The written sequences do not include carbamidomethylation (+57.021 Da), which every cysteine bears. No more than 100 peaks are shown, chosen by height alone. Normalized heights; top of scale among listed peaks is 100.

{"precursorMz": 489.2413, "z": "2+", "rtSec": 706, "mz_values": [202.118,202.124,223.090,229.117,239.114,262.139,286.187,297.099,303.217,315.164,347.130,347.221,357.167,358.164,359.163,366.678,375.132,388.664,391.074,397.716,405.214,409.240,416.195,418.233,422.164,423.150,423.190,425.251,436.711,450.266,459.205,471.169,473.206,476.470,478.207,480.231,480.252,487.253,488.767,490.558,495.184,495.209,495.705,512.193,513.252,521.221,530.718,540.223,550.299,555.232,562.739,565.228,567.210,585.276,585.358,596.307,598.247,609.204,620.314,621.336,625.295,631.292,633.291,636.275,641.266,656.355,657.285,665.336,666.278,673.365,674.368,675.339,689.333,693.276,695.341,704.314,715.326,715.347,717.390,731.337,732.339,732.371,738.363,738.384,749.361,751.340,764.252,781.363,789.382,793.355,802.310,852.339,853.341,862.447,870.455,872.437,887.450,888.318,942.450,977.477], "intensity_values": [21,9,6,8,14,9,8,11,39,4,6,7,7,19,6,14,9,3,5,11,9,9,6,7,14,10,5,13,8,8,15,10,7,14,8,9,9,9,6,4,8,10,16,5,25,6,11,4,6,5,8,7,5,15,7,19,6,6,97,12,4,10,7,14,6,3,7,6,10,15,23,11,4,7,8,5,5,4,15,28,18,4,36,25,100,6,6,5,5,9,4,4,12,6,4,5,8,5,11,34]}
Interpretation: DIEMADKR (confidence 0.99)
Modified residues: none
Chemical formula: C39H68N12O15S
Calculated mass: 976.4648 Da
Cleavages seen: 5 of 7
Protein: Bifunctional enzyme IspD/IspF (ispDF, Q57D18)
Position in protein: 211-218
Neutral mass: 976.468 Da
What each peak is:
mz,ion
229.117,b2
286.187,y2-NH3
303.217,y2
315.164,internal ADK
358.164,b3
366.678,y6-NH3^2
418.233,y3
480.231,p-H2O^2
620.314,y5
731.337,y6-H2O
732.339,y6-H2O iso1
749.361,y6
862.447,y7
977.477,p

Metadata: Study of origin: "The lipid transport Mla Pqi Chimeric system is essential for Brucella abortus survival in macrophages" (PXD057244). The sample material stems from Brucella abortus. Sample conditions: material: cell lysate; extract: Strep-tag affinity pull-down of MpcA (MagStrep XT beads). Digested with trypsin. Source instrument: timsTOF Pro.